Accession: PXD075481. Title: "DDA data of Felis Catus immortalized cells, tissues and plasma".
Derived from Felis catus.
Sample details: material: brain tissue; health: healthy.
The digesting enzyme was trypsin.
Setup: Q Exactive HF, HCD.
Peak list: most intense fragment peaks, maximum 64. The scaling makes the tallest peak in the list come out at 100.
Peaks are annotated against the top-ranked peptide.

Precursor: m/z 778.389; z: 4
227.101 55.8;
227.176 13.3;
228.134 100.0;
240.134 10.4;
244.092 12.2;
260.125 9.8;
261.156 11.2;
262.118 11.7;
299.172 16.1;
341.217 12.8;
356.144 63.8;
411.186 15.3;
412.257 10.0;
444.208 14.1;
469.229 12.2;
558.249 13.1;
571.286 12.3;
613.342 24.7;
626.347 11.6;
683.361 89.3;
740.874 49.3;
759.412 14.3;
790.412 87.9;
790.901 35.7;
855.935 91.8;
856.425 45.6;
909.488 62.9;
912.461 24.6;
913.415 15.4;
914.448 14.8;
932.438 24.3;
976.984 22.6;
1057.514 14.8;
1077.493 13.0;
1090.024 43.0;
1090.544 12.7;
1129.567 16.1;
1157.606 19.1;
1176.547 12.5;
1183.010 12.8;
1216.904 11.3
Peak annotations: b2 (228.134); y14++ (855.935); y11++ (683.361); y13++ (790.412); int(EPE) (356.144); y8 (909.488); int(EP) (227.101); y12++ (740.874); y18++ (1090.024); y5 (613.342); y15++ (912.461); b8 (932.438); y16++ (976.984); b8-H2O (914.448); int(KEGE) (444.208); b20-H2O++ (1176.547); int(PEEL) (469.229); int(NF) (262.118); y10++ (626.347)
Proposed sequence: LNFNKEGEPEELMVDNWRPAQPLNNR, 90%
Modified residues: none
Chemical formula: C135H208N40O43S
Bonds covered: 11 of 25
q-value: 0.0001
Protein match: Carbonic anhydrase (CA2, A0ABI7XXQ5)
Residues: 231-256
Observed mass: 3109.527 Da
Order not fixed by the main ion series: L1-N2, F3-E8, P9-E10, W17-R18, P19-Q21, P22-R26